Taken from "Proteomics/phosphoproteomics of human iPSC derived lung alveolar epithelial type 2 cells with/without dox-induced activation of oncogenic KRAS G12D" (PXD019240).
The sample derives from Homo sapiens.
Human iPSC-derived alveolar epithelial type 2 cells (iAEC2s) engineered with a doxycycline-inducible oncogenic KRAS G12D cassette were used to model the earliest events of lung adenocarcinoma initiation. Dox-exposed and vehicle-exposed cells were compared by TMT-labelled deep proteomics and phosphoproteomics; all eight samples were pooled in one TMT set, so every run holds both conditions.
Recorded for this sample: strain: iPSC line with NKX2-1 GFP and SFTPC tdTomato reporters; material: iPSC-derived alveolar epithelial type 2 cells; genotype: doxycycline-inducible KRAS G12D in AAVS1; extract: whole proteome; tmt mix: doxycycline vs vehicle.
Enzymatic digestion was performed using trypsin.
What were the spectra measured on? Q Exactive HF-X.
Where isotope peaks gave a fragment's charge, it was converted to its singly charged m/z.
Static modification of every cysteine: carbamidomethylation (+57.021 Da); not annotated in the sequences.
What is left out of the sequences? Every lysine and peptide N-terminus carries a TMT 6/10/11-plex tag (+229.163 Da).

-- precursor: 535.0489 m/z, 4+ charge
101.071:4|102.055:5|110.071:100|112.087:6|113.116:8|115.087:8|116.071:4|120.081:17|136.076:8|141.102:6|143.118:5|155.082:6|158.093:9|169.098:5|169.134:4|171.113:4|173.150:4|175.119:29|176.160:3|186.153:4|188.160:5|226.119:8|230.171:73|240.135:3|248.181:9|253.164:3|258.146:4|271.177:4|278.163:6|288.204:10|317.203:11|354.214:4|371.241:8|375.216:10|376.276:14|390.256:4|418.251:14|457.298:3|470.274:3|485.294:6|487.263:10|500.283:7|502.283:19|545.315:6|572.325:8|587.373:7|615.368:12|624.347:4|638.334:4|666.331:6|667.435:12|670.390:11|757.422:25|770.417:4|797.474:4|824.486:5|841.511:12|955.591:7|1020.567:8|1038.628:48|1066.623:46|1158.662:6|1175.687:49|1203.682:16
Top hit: STPGLRPQHLSGLEM[+15.9949]IR [99%]
Mods: oxidation on M15
Error: -0.5 ppm
Explained intensity: 66%
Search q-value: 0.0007
From protein: RNA 3'-terminal phosphate cyclase (RTCA, O00442)
Precursor neutral mass: 2136.166 Da
Assigned peaks: 101.071: imm(Q), 102.055: imm(E), 110.071: imm(H), 112.087: imm(R-NH3), 158.093: y1-NH3, 175.119: y1, 230.171: whole tag, 240.135: internal LSG-H2O, 258.146: internal LSG, 271.177: y2-NH3, 288.204: y2, 317.203: b1, 371.241: y3-CH4SO, 390.256: a2, 418.251: b2, 500.283: y4-CH4SO, 572.325: b4, 670.390: y6-CH4SO, 757.422: y7-CH4SO, 824.486: b6-NH3, 841.511: b6, 1038.628: a8, 1066.623: b8, 1175.687: a9, 1203.682: b9